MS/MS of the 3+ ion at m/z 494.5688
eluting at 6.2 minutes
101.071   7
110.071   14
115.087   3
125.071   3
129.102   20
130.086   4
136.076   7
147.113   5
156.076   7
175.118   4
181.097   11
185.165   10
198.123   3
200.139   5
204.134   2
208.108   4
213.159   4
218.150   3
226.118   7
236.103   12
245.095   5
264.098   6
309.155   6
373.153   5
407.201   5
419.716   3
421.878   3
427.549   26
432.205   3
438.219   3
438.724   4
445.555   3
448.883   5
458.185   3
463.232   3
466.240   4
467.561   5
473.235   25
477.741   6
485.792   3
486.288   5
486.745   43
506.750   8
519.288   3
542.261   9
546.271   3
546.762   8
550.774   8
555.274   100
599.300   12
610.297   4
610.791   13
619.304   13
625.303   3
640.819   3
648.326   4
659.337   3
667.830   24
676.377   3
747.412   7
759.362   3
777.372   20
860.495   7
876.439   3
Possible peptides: {"M(ox)PQPSSGRESPRH": 0.99}
Modified residues: oxidation on M1; Calculated mass: 1480.6841 Da; Intensity explained: 47%; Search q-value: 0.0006; Protein match: NADH dehydrogenase [ubiquinone] flavoprotein 3, mitochondrial (NDUFV3, P56181); Organism: Homo sapiens; Neutral mass: 1480.685 Da; Order not shown by the fragments: G7-R8, E9-R12
Peak assignments: 555.274 = y10^2, 473.235 = precursor-CH4SO^3, 667.830 = y12^2, 110.071 = imm(H), 619.304 = y11^2, 610.791 = y11-NH3^2, 181.097 = b2-CH4SO, 546.762 = y10-NH3^2, 506.750 = y9^2, 101.071 = imm(Q), 156.076 = y1, 309.155 = b3-CH4SO, 373.153 = b3, 245.095 = b2, 610.297 = y11-H2O^2, 546.271 = y10-H2O^2, 625.303 = y5, 445.555 = y12^3, 463.232 = y8^2, 419.716 = y7^2

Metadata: The sample was obtained from Homo sapiens. Conditions of this sample: material: right atrium biopsy; clinical group: mitral valve regurgitation; fraction: 3. Protease: trypsin. Mass spectrometer: Q Exactive. Fragmentation method: HCD.